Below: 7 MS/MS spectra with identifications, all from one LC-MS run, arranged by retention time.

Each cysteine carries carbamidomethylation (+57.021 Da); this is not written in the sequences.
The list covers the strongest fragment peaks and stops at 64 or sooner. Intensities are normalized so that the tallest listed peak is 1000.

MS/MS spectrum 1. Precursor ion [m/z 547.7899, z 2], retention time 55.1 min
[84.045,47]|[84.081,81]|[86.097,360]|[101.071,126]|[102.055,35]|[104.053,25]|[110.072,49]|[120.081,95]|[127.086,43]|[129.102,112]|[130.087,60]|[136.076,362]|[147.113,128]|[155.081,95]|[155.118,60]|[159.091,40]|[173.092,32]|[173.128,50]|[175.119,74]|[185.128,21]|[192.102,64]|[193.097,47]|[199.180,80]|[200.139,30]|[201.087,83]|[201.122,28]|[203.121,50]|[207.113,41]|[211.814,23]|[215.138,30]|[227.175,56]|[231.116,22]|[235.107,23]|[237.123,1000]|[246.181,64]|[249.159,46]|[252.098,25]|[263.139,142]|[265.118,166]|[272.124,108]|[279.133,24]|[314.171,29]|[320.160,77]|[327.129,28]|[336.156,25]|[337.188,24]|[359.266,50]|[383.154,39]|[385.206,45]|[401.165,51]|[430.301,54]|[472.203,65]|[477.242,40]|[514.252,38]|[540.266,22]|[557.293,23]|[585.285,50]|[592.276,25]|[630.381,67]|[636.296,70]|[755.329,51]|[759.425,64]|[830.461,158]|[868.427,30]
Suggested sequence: TYAEAEALVK
Probability: 0.99
Precursor neutral mass: 1093.565 Da
Residues the ladder does not order: T1-Y2, A5-E6
Peak annotations: immonium E-H2O 84.045, immonium K-NH3 84.081, immonium L/I 86.097, immonium E 102.055, y1-H2O 129.102, y1-NH3 130.087, immonium Y 136.076, y1 147.113, internal-AE-CO 173.092, internal-AL 185.128, internal-AE 201.087, internal-YA-CO 207.113, internal-YA 235.107, a2 237.123, y2 246.181, b2 265.118, internal-AEA 272.124, internal-EAL 314.171, b3 336.156, y3 359.266, internal-AEAL 385.206, internal-AEAE 401.165, y4 430.301, y6 630.381, y7 759.425, y8 830.461

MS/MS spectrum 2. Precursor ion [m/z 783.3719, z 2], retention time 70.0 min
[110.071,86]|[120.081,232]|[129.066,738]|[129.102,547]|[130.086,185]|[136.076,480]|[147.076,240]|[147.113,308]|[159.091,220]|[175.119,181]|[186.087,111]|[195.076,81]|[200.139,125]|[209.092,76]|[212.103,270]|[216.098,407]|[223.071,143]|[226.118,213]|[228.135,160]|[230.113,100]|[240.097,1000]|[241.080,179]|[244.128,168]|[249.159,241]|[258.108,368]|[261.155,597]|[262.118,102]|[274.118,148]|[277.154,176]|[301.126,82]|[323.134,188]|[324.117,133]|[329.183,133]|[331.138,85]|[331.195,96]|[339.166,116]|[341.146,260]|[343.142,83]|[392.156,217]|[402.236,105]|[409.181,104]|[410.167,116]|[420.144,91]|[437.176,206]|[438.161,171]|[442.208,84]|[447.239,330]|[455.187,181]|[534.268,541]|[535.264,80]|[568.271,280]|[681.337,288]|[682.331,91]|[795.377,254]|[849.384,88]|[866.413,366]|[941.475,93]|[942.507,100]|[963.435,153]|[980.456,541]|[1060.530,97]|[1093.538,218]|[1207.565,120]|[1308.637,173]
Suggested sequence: EQTNLNANFSWNK
Probability: 0.99
Precursor neutral mass: 1564.729 Da
Residues the ladder does not order: E1-Q2, T3-N4
Peak annotations: immonium F 120.081, y1-H2O 129.102, y1-NH3 130.086, y1 147.113, immonium W 159.091, internal-NA 186.087, internal-NL-CO 200.139, internal-TN 216.098, internal-NL 228.135, a2 230.113, b2-H2O 240.097, b2-NH3 241.080, y2-NH3 244.128, b2 258.108, y2 261.155, internal-NF 262.118, internal-SW 274.118, internal-TNL 329.183, b3-H2O 341.146, y3 447.239, b4-H2O 455.187, y4 534.268, b5-H2O 568.271, y5 681.337, y6 795.377, y7-NH3 849.384, y7 866.413, y8-NH3 963.435, y8 980.456, y9 1093.538, y11 1308.637

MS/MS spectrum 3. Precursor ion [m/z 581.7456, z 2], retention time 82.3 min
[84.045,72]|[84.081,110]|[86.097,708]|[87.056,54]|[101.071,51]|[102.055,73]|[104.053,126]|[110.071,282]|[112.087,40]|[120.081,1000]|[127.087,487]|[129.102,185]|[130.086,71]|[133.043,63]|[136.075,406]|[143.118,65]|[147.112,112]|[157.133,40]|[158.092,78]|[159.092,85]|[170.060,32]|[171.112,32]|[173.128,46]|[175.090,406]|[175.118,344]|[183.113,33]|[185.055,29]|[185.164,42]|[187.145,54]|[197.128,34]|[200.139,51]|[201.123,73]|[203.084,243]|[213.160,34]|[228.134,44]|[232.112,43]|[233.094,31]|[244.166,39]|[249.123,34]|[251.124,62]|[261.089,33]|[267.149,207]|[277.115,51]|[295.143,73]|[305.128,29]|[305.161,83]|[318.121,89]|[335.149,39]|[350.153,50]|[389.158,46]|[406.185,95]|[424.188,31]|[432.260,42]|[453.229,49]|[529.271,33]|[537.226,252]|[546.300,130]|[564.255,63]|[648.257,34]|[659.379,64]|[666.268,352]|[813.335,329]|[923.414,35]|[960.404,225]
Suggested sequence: AMFFEMACR
Probability: 0.99
Precursor neutral mass: 1161.477 Da
Residues the ladder does not order: A1-M2
Peak annotations: immonium E-H2O 84.045, immonium E 102.055, immonium M 104.053, immonium R-NH3 112.087, immonium F 120.081, immonium C(cam) 133.043, y1-NH3 158.092, a2 175.090, y1 175.118, b2 203.084, internal-EM-CO 233.094, internal-EM 261.089, internal-FF-CO 267.149, internal-FF 295.143, y2-NH3 318.121, y2 335.149, b3 350.153, y3-NH3 389.158, y3 406.185, internal-FFE 424.188, y4 537.226, y5-H2O 648.257, y5 666.268, y6 813.335, y7 960.404

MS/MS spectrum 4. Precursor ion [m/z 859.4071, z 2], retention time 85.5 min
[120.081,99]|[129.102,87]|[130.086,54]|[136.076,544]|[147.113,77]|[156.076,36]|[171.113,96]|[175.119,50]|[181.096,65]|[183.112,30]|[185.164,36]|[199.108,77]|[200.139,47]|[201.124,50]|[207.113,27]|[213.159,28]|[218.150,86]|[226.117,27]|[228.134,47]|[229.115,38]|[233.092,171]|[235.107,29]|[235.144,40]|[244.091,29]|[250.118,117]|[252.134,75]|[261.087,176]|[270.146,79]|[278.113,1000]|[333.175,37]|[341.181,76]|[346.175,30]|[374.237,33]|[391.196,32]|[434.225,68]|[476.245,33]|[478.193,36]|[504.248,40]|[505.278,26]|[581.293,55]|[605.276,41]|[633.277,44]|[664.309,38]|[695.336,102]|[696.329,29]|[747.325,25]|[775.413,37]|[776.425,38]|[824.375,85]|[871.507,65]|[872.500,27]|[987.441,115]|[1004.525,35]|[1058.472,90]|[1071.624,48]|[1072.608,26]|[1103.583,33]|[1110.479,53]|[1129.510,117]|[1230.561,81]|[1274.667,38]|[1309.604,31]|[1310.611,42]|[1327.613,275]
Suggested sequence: YNIPTAAYENFTDAK
Probability: 0.99
Precursor neutral mass: 1716.800 Da
Residues the ladder does not order: Y1-N2
Peak annotations: immonium F 120.081, y1-H2O 129.102, y1-NH3 130.086, immonium Y 136.076, y1 147.113, internal-PT-CO 171.113, internal-PT-H2O 181.096, internal-PT 199.108, y2-H2O 200.139, y2-NH3 201.124, internal-AY-CO 207.113, y2 218.150, internal-NI 228.134, internal-AY 235.107, internal-EN 244.091, a2 250.118, internal-PTA-H2O 252.134, b2-NH3 261.087, internal-PTA 270.146, b2 278.113, y3 333.175, internal-PTAA 341.181, b3 391.196, y4 434.225, internal-AYEN 478.193, internal-PTAAY 504.248, y5 581.293, y12^2+ 664.309, y6 695.336, y7 824.375, y8 987.441, y9 1058.472, y10 1129.510, y11 1230.561, y12-H2O 1309.604, y12-H2O M+1 1310.611, y12 1327.613

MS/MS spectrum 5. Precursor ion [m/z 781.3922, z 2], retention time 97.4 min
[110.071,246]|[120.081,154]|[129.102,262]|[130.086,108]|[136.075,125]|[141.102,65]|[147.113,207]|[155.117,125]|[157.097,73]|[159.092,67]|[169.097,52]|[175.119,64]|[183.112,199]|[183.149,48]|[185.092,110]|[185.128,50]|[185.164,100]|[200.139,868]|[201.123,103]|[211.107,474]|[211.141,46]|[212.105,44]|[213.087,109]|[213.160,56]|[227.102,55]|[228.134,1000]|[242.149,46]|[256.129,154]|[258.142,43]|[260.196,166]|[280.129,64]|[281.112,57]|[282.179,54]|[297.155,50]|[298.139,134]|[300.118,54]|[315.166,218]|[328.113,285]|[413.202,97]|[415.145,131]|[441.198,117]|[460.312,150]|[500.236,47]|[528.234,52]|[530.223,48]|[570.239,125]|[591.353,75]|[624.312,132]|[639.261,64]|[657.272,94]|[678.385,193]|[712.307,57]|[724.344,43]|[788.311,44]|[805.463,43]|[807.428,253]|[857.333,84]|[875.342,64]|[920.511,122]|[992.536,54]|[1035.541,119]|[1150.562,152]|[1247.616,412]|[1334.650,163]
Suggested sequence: NLSPDDIESMSILK
Probability: 0.99
Precursor neutral mass: 1560.770 Da
Residues the ladder does not order: N1-L2, S11-I12
Peak annotations: y1-H2O 129.102, y1-NH3 130.086, y1 147.113, internal-SP-CO 157.097, internal-LS-H2O 183.112, internal-SP 185.092, a2 200.139, internal-LS 201.123, b2-NH3 211.107, internal-PD 213.087, b2 228.134, y2 260.196, b3-H2O 297.155, b3-NH3 298.139, internal-SPD 300.118, b3 315.166, internal-PDD 328.113, internal-LSPD 413.202, internal-SPDD 415.145, internal-PDDI 441.198, y4 460.312, internal-PDDIE 570.239, y5 591.353, y11^2+ 624.312, internal-PDDIES 657.272, y6 678.385, y7 807.428, y8 920.511, y9 1035.541, y10 1150.562, y11 1247.616, y12 1334.650

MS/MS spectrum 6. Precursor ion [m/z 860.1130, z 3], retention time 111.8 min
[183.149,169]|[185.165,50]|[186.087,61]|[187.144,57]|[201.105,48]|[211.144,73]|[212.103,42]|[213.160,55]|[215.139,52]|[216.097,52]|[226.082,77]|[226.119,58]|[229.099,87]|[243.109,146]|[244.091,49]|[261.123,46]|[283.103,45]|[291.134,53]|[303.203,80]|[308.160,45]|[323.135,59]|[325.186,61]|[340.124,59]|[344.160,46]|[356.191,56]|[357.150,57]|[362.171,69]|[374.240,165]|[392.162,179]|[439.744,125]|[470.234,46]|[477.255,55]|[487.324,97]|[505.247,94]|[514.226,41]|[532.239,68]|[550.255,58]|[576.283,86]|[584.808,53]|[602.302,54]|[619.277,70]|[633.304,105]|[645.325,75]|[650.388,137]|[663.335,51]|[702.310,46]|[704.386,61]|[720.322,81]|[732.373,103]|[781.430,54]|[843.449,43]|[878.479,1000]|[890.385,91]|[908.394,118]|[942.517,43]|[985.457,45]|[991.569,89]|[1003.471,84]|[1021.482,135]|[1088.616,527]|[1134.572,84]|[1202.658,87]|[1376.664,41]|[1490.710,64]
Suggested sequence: DDKPYTSTILGGQNPLPMYIAGVK
Probability: 0.99
Precursor neutral mass: 2577.317 Da
Residues the ladder does not order: D1-Y5, S7-T8, G11-Q13, G22-K24
Peak annotations: internal-PL-CO 183.149, internal-GQ 186.087, internal-TI-CO 187.144, internal-PM-CO 201.105, internal-PL 211.144, internal-NP 212.103, internal-TI 215.139, internal-PM 229.099, internal-QN 243.109, internal-PY 261.123, y3 303.203, internal-NPL 325.186, internal-PYT-H2O 344.160, internal-LGGQ 356.191, internal-GGQN 357.150, internal-PYT 362.171, y4 374.240, internal-PMY 392.162, y8^2+ 439.744, y5 487.324, internal-LPMY 505.247, internal-PYTST 550.255, internal-PMYIA 576.283, internal-PLPMY 602.302, b5 619.277, internal-PMYIAG 633.304, y6 650.388, internal-PYTSTI 663.335, b6-H2O 702.310, b6 720.322, y7 781.430, y8 878.479, b8-H2O 890.385, b8 908.394, y9 991.569, b9-H2O 1003.471, b9 1021.482, y10 1088.616, b10 1134.572, y11 1202.658, b13 1376.664, b14 1490.710

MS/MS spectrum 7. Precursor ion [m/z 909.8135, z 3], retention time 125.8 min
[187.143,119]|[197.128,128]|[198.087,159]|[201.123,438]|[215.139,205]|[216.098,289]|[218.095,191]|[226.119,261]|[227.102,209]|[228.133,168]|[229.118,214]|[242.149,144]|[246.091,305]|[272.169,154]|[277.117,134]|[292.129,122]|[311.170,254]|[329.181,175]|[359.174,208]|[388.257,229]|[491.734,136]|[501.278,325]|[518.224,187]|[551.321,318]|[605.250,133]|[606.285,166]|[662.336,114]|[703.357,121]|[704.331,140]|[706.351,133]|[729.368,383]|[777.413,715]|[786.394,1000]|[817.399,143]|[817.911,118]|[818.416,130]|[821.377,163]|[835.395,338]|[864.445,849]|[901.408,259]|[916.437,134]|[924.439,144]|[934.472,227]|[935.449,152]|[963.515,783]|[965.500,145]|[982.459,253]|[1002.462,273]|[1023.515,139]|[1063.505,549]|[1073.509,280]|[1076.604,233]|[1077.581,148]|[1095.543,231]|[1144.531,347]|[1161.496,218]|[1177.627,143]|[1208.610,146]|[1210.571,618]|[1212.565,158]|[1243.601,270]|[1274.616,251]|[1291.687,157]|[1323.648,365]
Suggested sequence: DIPEHTAGIEFILNTLVSPEYGAIK
Probability: 0.99
Precursor neutral mass: 2726.419 Da
Residues the ladder does not order: D1-I2, P3-G8, I9-E10, N14-T15, P19-E20, G22-K25
Peak annotations: a2 201.123, b2 229.118, internal-AGI 242.149, internal-YGA 292.129, internal-LNT-H2O 311.170, internal-LNT 329.181, y4 388.257, internal-PEYGA 518.224, y5 551.321, b12^2+ 662.336, y7 777.413, b15-NH3^2+ 817.911, b15-NH3^2+ M+1 818.416, b8 821.377, y8 864.445, y9 963.515, b10 1063.505, y10 1076.604, b11 1210.571, y12 1291.687, b12 1323.648

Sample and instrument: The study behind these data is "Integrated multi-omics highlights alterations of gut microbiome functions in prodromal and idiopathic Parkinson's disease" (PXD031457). Sample conditions: organism: human gut metagenome; material: feces. Digestion: trypsin. MS used: Q Exactive HF.